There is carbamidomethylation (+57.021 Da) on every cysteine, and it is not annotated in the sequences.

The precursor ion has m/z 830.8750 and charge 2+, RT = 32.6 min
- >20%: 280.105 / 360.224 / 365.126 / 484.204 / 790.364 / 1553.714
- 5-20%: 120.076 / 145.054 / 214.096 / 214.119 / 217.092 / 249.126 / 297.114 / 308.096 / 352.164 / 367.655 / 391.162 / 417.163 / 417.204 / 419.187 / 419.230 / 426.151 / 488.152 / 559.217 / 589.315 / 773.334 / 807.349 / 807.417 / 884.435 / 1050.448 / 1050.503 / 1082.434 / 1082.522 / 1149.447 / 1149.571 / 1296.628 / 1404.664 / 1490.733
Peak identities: b3 365.13 | y4 360.22 | int FGF 352.16 | int NFE 391.16 | y11 1149.57 | y12 1296.63 | int AAA 214.12 | y10 1050.50
Interpretation: CFGFVNFENADAAAK (fairly high)
Elemental formula: C74H105N19O23S; Error: +0.2 ppm; Cleavages seen: 4 of 14; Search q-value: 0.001; Protein match: Polyadenylate-binding protein (LOC101512740, A0A1S3E730); Taxon: Cicer arietinum; Neutral mass: 1659.735 Da

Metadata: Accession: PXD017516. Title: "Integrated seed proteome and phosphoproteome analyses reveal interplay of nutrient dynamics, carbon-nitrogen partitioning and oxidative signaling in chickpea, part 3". Biological source: Cicer arietinum. Phenol extraction with methanolic ammonium acetate precipitation, TFE-based in-solution trypsin digestion, TiO2 phosphopeptide enrichment; LC-MS/MS on TripleTOF 6600. Recorded for this sample: material: seed; extract: TiO2 phosphopeptide enrichment. The protease used was trypsin. Mass spectrometer used: TripleTOF 6600.